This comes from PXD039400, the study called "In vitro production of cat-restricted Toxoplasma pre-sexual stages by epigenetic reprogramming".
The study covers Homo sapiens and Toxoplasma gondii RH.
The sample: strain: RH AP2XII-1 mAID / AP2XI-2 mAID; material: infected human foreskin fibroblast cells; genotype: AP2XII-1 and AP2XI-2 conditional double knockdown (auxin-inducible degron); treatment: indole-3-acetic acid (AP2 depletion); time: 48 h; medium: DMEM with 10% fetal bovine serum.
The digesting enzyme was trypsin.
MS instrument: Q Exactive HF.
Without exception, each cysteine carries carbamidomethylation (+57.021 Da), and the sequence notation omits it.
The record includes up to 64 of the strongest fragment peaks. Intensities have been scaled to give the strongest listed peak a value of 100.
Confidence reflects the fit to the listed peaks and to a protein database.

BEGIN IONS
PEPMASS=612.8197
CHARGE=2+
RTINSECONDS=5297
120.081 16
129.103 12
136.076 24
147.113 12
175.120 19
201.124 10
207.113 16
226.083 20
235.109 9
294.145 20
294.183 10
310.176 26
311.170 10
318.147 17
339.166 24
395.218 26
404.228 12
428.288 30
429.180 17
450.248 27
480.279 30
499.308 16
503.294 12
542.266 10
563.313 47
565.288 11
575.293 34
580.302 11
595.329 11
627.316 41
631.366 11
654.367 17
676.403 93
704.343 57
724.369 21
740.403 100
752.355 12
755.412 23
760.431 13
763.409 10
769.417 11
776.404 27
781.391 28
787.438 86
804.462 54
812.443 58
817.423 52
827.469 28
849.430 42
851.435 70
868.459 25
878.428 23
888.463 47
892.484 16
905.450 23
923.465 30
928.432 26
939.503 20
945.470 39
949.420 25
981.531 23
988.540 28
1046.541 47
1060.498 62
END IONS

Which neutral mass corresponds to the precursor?
Multiplying (m/z − 1.00728) by 2 gives a neutral mass of 1223.625 Da.

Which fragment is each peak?
| m/z | ion |
|---|---|
| 147.113 | y1 +K |
| 310.176 | y2 +Y |
| 480.279 | y4 +GL |
| 627.316 | y5 +M[Oxidation] |
| 740.403 | y6 +L |
| 868.459 | y7 +Q |
| 981.531 | y8 +L |
| 129.103 | y1-H2O |
| 676.403 | y6-CH4SO |
| 804.462 | y7-CH4SO |
| 851.435 | y7-NH3 |
| 226.083 | b2-H2O |
| 339.166 | b3-H2O |
| 580.302 | b5-H2O |
| 1060.498 | b9-H2O |
| 318.147 | int. LM[Oxidation]G |
| 136.076 | Y immonium |

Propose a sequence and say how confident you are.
{"ENLQLM[Oxidation]GLYK": "99%"}